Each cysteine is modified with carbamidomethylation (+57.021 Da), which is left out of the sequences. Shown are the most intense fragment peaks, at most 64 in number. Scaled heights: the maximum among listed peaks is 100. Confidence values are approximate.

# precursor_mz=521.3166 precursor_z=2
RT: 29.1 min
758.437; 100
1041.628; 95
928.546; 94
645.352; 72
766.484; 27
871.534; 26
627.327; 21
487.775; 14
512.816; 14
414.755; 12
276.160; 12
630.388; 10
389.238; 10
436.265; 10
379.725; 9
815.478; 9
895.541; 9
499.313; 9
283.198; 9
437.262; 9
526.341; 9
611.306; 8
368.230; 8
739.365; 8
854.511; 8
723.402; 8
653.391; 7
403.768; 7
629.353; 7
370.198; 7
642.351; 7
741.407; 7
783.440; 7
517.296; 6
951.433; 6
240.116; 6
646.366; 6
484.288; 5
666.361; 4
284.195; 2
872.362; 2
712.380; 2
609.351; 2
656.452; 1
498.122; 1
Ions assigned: 276.160 y2 +EK, 389.238 y3 +I, 517.296 y4 +Q, 645.352 y5 +Q, 758.437 y6 +L, 379.725 y6++, 871.534 y7 +L, 436.265 y7++, 928.546 y8 +G, 284.195 b3 +LGL, 653.391 b6 +LQQ, 766.484 b7 +I, 895.541 b8 +E, 741.407 y6-NH3, 854.511 y7-NH3, 1041.628 parent
Peptide call: LGLLQQIEK
Conf.: almost certain
Mods: none
Chemical formula: C47H84N12O14
Calculated mass: 1040.6230 Da
Error: -4.2 ppm
Backbone bonds with an ion: 8 of 8
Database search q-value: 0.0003
Observed mass: 1040.619 Da
Order not shown by the fragments: none

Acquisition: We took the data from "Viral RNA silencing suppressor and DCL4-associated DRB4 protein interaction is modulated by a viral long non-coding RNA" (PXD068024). The sample was sourced from Nicotiana benthamiana. Conditions of this sample: material: leaf; treatment: TurboID-EYFP-p14 (bait); extract: streptavidin enrichment of biotinylated proteins; dose: 200 µM biotin; time: 40 h post-infiltration plus 6 h biotin; method: timsTOF Pro 2, DDA. Protease for the digest: trypsin.